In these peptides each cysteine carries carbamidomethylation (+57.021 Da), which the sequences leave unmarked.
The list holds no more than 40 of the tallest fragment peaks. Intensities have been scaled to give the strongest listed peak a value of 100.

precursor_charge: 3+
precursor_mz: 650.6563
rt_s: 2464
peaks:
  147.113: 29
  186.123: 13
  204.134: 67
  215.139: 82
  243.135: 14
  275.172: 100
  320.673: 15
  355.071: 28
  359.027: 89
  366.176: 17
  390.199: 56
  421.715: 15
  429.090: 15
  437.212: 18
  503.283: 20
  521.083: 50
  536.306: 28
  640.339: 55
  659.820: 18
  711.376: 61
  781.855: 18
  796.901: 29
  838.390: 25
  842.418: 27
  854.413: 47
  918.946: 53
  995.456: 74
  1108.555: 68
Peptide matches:
1. IEDYRNFGIMAHIDAGK | 99%
Chemical formula: C86H132N24O26S
Calculated monoisotopic mass: 1948.9465 Da
Bond coverage: 12 of 16
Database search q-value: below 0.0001
Species: Caulobacter vibrioides
Observed mass: 1948.947 Da
What each peak is: 147.113 -> y1 | 186.123 -> y2-H2O | 204.134 -> y2 | 215.139 -> a2 | 243.135 -> b2 | 275.172 -> y3 | 320.673 -> y6++ | 366.176 -> int(HID) | 390.199 -> y4 | 421.715 -> y8++ | 437.212 -> int(AHID) | 503.283 -> y5 | 640.339 -> y6 | 711.376 -> y7 | 796.901 -> y14++ | 838.390 -> b14++ | 842.418 -> y8 | 854.413 -> y15++ | 918.946 -> y16++ | 995.456 -> b8 | 1108.555 -> b9

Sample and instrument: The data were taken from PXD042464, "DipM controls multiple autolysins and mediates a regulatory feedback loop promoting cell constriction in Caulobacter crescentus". The origin of the sample is Caulobacter vibrioides. Recorded for this sample: strain: NA1000 derivative; material: cells; extract: anti-FLAG co-immunoprecipitation after formaldehyde crosslinking. Cleavage enzyme: trypsin. Spectra from Q Exactive Plus, fragmentation method HCD.